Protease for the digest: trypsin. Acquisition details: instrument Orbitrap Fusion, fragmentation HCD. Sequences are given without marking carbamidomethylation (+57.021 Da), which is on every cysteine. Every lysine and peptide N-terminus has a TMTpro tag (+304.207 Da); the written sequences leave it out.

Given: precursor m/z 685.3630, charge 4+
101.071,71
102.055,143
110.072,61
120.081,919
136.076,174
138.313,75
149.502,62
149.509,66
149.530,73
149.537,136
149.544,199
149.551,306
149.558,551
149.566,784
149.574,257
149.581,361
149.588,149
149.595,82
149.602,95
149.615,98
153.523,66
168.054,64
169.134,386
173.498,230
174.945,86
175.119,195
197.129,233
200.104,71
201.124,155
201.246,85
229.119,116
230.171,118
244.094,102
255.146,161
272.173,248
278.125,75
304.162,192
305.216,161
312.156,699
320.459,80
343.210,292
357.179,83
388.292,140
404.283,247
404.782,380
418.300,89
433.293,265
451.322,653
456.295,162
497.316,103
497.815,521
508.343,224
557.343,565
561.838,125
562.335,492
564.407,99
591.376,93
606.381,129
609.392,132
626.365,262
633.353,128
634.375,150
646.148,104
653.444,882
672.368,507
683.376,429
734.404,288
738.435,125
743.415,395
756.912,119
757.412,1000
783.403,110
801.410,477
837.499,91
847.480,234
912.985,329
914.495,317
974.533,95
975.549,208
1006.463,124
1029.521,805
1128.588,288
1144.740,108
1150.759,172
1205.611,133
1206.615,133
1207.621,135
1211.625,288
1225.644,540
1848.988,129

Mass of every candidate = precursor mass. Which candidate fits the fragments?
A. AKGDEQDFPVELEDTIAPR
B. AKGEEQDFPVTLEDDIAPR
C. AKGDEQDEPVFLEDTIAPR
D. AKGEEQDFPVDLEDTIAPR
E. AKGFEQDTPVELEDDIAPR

Answer D: AKGEEQDFPVDLEDTIAPR. Per candidate, the matched b and y ions number 11 for A, 13 for B, 11 for C, 18 for D and 7 for E.

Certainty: highly likely
Marked peaks:
  175.119 y1+
  272.173 y2+
  343.210 y3+
  456.295 y4+
  557.343 y5+
  672.368 y6+
  801.410 y7+
  914.495 y8+
  1029.521 y9+
  1128.588 y10+
  1225.644 y11+
  404.782 b2++
  433.293 b3++
  497.815 b4++
  562.335 b5++
  626.365 b6++
  757.412 b8++
  912.985 b11++
  255.146 y2-NH3+
  783.403 y7-H2O+
  169.134 int(PV-CO)
  197.129 int(PV)
  201.124 int(DL-CO)
  229.119 int(DL)
  244.094 int(QD)
  312.156 int(PVD)
  101.071 immonium Q
  102.055 immonium E
  120.081 immonium F
  305.216 whole tag